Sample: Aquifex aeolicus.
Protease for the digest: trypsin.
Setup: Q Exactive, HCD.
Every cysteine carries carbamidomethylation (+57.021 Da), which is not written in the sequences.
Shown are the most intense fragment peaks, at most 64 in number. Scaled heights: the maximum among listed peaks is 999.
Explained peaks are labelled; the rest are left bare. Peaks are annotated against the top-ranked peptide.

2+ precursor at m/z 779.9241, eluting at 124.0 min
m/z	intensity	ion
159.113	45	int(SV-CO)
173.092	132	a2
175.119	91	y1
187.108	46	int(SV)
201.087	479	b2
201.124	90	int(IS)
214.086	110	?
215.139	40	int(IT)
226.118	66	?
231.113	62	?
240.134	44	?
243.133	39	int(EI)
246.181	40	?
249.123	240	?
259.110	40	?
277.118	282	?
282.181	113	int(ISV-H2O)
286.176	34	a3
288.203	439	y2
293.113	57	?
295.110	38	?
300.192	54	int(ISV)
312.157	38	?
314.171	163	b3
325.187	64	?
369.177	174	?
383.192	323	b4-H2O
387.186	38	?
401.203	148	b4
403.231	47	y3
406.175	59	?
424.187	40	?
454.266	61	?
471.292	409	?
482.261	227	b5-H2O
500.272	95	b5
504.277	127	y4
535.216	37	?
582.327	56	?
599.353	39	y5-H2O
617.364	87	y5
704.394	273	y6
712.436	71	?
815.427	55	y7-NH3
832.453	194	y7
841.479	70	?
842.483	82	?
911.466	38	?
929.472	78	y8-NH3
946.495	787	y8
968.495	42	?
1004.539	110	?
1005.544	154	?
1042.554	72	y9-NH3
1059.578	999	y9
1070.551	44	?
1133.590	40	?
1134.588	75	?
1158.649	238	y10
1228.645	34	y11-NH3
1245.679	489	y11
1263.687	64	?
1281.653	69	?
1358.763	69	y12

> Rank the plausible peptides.
AEISVINQSITDLR
ID confidence: 0.99

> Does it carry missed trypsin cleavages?
No missed sites.